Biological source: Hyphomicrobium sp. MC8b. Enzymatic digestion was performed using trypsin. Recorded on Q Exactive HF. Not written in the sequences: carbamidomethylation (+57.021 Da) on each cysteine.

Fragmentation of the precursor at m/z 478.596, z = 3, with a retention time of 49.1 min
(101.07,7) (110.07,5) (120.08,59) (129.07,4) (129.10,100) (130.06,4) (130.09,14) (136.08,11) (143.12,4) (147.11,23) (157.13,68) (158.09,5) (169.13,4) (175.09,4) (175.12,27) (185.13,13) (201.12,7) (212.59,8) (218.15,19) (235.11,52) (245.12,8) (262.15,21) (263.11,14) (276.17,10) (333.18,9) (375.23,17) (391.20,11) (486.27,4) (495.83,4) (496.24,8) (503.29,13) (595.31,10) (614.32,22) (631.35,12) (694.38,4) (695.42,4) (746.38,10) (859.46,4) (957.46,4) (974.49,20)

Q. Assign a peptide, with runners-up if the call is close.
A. AIFKDIDQQLSR
Certainty: 0.99

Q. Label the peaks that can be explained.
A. 101.07 is immonium Q | 120.08 is immonium F | 157.13 is a2 | 158.09 is y1-NH3 | 175.12 is y1 | 185.13 is b2 | 201.12 is internal-LS | 245.12 is y2-NH3 | 262.15 is y2 | 276.17 is internal-FK | 375.23 is y3 | 391.20 is internal-FKD | 486.27 is y4-NH3 | 503.29 is y4 | 614.32 is y5-NH3 | 631.35 is y5 | 746.38 is y6 | 859.46 is y7 | 957.46 is y8-NH3 | 974.49 is y8

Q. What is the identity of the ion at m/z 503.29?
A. For m/z 503.29, the assignment is y4: the last 4 residues (QLSR), charge 1+.

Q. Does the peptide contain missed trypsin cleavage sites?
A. The number of missed sites is 1: after K4.